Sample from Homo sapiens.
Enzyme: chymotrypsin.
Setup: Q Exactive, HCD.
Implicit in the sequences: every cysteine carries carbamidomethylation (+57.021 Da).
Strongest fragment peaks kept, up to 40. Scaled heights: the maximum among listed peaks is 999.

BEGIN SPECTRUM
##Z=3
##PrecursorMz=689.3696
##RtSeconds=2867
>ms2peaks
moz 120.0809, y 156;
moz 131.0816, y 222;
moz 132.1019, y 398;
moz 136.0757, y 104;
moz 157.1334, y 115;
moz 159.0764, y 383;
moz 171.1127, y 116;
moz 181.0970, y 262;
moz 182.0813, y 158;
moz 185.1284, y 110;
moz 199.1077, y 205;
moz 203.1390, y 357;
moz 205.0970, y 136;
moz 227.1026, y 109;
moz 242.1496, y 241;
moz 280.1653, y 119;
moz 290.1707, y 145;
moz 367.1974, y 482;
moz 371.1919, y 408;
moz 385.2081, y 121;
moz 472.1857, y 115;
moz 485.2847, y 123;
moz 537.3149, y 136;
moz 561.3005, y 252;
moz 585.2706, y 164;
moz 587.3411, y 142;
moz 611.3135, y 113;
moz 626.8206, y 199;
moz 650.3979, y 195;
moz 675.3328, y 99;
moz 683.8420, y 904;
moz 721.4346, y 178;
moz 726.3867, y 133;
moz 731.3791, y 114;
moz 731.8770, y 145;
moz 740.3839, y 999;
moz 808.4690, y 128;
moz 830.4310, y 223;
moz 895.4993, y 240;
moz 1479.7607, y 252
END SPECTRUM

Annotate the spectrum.
740.3839 is b14++, 683.8420 is b13++, 132.1019 is y1, 159.0764 is b2, 203.1390 is y2, 181.0970 is internal PT-H2O, 561.3005 is b11++, 1479.7607 is b14, 895.4993 is b9, 830.4310 is b16-H2O++, 131.0816 is a2, 199.1077 is internal PT, 626.8206 is b12++, 650.3979 is b6, 721.4346 is b7, 585.2706 is internal PEMNL, 290.1707 is y3, 731.8770 is b14-NH3++, 587.3411 is y6, 537.3149 is b5, 808.4690 is b8, 385.2081 is internal PTVS, 171.1127 is internal PT-CO, 472.1857 is internal PEMN, 731.3791 is b14-H2O++, 185.1284 is y2-H2O, 227.1026 is internal PE, 675.3328 is b13-NH3++

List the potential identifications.
SAHKIIASSPEMNLPTVSAL
Assignment confidence: 99%

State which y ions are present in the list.
y1, y2, y3 and y6.